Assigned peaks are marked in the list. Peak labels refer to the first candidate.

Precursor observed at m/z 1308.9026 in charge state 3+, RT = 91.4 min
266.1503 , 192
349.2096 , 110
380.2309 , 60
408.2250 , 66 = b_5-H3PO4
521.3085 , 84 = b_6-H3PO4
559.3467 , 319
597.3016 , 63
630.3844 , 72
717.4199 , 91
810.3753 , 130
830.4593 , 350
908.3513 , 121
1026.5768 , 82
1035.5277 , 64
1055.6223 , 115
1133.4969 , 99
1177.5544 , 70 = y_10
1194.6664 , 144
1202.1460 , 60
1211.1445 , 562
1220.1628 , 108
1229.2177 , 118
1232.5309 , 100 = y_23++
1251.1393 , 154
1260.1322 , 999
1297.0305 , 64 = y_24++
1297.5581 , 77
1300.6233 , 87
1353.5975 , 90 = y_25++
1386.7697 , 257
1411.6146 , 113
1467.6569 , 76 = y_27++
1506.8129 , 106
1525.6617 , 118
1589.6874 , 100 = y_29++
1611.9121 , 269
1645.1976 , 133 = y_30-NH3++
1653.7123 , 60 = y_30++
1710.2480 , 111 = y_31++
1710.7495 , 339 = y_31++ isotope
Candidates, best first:
  AAS[+79.9663]PVLQEDIDIEGVQSEGQDNGAEDSGDTEDELRR	60%
Measured neutral mass: 3923.686 Da

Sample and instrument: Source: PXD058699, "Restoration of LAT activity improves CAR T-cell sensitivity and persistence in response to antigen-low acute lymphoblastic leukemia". Source organism: Homo sapiens. Sample conditions: strain: Jurkat (CD22BBz CAR clone) co-incubated with NALM6; material: cells; time: 15 min co-incubation; extract: phosphopeptides (TiO2 and Fe-NTA enrichment); fraction: high pH fraction 11. Protein cleavage by trypsin. Run on Q Exactive HF-X, fragmented with HCD.